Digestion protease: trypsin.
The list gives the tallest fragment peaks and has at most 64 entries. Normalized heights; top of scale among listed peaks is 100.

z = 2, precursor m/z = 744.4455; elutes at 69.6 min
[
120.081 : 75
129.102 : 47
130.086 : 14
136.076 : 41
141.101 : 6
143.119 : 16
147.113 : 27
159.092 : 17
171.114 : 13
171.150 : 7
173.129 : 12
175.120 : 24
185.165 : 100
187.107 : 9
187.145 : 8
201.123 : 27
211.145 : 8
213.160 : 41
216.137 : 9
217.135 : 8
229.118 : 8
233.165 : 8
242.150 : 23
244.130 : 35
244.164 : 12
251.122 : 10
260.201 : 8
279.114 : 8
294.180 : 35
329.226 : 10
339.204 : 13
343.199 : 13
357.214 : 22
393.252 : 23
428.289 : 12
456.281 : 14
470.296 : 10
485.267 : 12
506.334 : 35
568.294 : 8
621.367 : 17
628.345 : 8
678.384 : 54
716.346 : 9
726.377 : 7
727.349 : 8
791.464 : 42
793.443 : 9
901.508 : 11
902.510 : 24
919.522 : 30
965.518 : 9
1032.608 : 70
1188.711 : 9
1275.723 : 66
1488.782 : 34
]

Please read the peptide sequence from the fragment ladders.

At charge 2+, a precursor m/z of 744.4455 gives a neutral mass of 1486.876 Da.

y-ion ladder, read starting at the C-terminus, from H2O plus a proton (19.018):
y1 147.113: +128.095 = K
y2 294.180: +147.067 = F
y3 393.252: +99.072 = V
y4 506.334: +113.082 = L/I
y5 621.367: +115.033 = a gap consistent with D
y6 678.384: +57.017 = G
y7 791.464: +113.080 = L/I
y8 919.522: +128.058 = Q
y9 1032.608: +113.086 = L/I
y? 1188.711: +156.103 = possibly R, or G + V
y? 1275.723: +87.012 = S
From the last y ion up to MH+: 212.16 = possibly L/I + V

b series from the N-terminal end, starting value H+ (1.007):
b2 213.160: +212.153 = possibly L/I + V
b4 357.214: +144.054 = possibly G + S
b5 456.281: +99.067 = V

Given the precursor mass, the b ion at 357.214 and the y ion at 1188.711 break bonds that are 57.03 apart: G

The steps fix <212.153>SGVLQLG<115.033>LVFK, where a mass stands for residues that they leave open. Read L as L or I.

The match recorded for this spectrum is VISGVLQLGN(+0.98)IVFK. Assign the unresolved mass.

- VI: calculated 212.152, observed 212.153
- N(+0.98): calculated 115.027, observed 115.033
Total: 1486.876 Da calculated, 1486.876 Da from the precursor.

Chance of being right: 99%
Labelled peaks:
a2: 185.165
F immonium: 120.081
y9: 1032.608
y12: 1275.723
y6: 678.384
y1-H2O: 129.102
y7: 791.464
b2: 213.160
y4: 506.334
internal-SGV: 244.130
y2: 294.180
y8: 919.522
internal-IS: 201.123
y1: 147.113
y8-NH3: 902.510
y3: 393.252
internal-LQ: 242.150
b4: 357.214
y5: 621.367
internal-LG-CO: 143.119
y1-NH3: 130.086
b5: 456.281
internal-LG: 171.114
b4-H2O: 339.204
a5: 428.289
internal-IS-CO: 173.129
y11: 1188.711
b10-NH3: 965.518
internal-N(+0.98)I: 229.118